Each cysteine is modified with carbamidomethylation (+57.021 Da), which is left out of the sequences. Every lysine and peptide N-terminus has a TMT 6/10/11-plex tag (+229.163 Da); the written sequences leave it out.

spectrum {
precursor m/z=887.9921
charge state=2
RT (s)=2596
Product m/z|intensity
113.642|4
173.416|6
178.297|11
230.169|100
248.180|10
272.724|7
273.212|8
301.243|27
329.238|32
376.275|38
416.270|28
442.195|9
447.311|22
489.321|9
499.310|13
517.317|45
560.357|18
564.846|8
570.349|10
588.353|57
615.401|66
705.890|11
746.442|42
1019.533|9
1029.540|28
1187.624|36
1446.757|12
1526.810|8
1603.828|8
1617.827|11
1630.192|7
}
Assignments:
mz,ion
376.275,y1 +K
447.311,y2 +A
615.401,y4 +PA
746.442,y5 +M
1019.533,y8 +GTD
1187.624,y10 +PA
329.238,b1 +V
416.270,b2 +S
517.317,b3 +T
588.353,b4 +A
1029.540,b9
499.310,b3-H2O
570.349,b4-H2O
301.243,a1
489.321,a3
560.357,a4
442.195,int. PAGTD
230.169,cleaved tag
Proposed peptide: VSTAPAGTDMPAAK
Confidence: very high
Modified residues: only the fixed ones
Intensity explained: 84%
Backbone bonds with an ion: 9 of 13
Specificity: one end was not made by the enzyme

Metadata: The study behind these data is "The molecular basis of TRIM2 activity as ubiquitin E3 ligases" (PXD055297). Organisms in this study: Homo sapiens and Mus musculus. The protease used was trypsin. Fragmentation was done with HCD.